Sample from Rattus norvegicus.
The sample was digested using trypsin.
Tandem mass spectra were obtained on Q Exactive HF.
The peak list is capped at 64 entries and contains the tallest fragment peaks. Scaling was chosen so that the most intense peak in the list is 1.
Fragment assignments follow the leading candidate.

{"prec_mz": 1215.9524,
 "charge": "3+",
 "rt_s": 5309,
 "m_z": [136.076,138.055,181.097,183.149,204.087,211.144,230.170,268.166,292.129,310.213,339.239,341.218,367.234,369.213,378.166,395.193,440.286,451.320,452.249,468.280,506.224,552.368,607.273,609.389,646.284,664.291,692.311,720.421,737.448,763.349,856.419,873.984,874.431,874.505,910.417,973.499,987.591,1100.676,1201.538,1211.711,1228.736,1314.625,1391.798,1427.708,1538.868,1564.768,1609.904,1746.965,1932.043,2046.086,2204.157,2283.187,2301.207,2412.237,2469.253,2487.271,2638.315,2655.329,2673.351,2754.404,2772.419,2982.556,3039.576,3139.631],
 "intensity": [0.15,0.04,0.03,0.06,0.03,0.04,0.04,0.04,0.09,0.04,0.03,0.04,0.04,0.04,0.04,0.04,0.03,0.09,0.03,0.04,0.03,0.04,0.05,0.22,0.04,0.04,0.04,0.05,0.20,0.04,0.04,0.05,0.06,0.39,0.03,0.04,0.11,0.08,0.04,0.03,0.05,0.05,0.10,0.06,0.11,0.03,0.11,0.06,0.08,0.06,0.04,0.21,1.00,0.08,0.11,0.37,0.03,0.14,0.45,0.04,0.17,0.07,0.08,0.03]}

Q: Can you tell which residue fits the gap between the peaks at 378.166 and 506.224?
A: Measured gap 128.058 versus residue mass 128.059: a match to glutamine (Q).

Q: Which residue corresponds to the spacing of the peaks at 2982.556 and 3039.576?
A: Measured gap 57.020 versus residue mass 57.021: a match to glycine (G).

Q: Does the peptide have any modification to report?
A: Yes. To be listed: a TMTpro tag on K30.

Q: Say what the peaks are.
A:
y1+	451.320
y2+	552.368
y3+	609.389
y4+	737.448
y5+	874.505
y6+	987.591
y7+	1100.676
y8+	1228.736
y9+	1391.798
y10+	1538.868
y11+	1609.904
y12+	1746.965
y12++	873.984
y14+	1932.043
y15+	2046.086
y17+	2204.157
y18+	2301.207
y20+	2487.271
y21+	2673.351
y22+	2772.419
y24+	2982.556
y25+	3039.576
b3+	378.166
b4+	506.224
b5+	607.273
b6+	664.291
b8+	874.431
b9+	973.499
y4-NH3+	720.421
y8-NH3+	1211.711
y18-H2O+	2283.187
y19-H2O+	2412.237
y20-H2O+	2469.253
y21-H2O+	2655.329
y22-H2O+	2754.404
b6-H2O+	646.284
b8-H2O+	856.419
internal-PI-CO	183.149
internal-PI	211.144
internal-GPI	268.166
internal-YQ	292.129
internal-PIV	310.213
internal-GPIV	367.234
internal-TGPI	369.213
imm Y	136.076

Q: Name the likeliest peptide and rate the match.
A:
* VDYQTGPIVWGEPGTNGQHAFYQLIHQGTK[TMTpro] (prob. 0.99)

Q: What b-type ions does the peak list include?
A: b3, b4, b5, b6, b8 and b9.

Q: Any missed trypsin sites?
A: No missed sites.

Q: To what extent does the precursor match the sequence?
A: The calculated m/z comes out at 1215.9518, for an error of +0.5 ppm.

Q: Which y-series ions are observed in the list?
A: y1, y2, y3, y4, y5, y6, y7, y8, y9, y10, y11, y12, y14, y15, y17, y18, y20, y21, y22, y24 and y25.